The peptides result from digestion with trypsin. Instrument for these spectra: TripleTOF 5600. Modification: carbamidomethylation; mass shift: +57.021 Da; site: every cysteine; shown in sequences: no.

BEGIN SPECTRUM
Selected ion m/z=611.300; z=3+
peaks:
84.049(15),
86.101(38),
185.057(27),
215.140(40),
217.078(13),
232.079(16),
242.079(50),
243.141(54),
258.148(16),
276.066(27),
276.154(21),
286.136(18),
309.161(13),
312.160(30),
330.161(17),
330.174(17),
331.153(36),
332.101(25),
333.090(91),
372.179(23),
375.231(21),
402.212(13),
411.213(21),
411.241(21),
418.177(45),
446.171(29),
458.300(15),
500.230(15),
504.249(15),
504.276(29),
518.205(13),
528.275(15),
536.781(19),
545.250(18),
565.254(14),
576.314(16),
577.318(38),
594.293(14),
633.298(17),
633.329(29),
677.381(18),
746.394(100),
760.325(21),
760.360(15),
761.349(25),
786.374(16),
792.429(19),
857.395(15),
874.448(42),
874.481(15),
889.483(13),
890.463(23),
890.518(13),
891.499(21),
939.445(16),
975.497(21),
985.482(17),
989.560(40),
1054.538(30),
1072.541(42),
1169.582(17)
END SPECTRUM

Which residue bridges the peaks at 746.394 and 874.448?
Delta = 128.054; match: glutamine (Q) (residue mass 128.059).

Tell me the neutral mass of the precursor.
1830.878 Da, i.e. (m/z − 1.00728) × 3.

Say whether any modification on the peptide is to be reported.
No, there is none to report.

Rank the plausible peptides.
LESVSEDPTQLEEVEK, firm, 99%

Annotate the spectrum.
y2 276.154, y4 504.276, y5 633.298, y6 746.394, y7 874.448, y8 975.497, y9 1072.541, y9^2 536.781, y10^2 594.293, b3 330.161, b7 760.325, b8 857.395, y2-18 258.148, y9-18 1054.538, y9-17^2 528.275, y10-18 1169.582, y14-18^2 786.374, b3-18 312.160, a2 215.140, int QLEE 500.230

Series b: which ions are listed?
b3, b7 and b8.